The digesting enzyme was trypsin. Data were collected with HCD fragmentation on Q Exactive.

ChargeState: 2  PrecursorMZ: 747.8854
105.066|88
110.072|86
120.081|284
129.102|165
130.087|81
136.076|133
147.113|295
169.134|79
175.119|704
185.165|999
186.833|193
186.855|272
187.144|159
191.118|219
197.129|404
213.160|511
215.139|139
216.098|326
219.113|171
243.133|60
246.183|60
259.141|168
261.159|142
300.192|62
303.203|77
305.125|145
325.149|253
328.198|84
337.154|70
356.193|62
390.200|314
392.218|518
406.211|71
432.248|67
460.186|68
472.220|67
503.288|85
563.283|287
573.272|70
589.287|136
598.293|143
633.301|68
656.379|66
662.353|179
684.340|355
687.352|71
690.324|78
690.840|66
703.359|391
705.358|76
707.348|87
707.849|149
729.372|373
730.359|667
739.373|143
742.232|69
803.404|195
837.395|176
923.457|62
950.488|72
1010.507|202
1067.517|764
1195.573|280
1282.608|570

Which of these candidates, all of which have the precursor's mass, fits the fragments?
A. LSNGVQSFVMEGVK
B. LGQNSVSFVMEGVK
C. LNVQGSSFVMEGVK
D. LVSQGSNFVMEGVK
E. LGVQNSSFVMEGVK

It's D: LVSQGSNFVMEGVK. A count of matched b and y ions gives 6 for A, 6 for B, 6 for C, 14 for D and 6 for E.

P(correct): 0.99
Peaks accounted for:
a2: 185.165
y10: 1067.517
y12: 1282.608
b2: 213.160
y1: 147.113
y5: 563.283
imm(F): 120.081
y11: 1195.573
y9: 1010.507
y6: 662.353
y1-H2O: 129.102
p-NH3++: 739.373
y11++: 598.293
y11-H2O++: 589.287
y1-NH3: 130.087
y3: 303.203
y12-NH3++: 633.301
y4: 432.248
b3: 300.192
y8: 923.457
y2: 246.183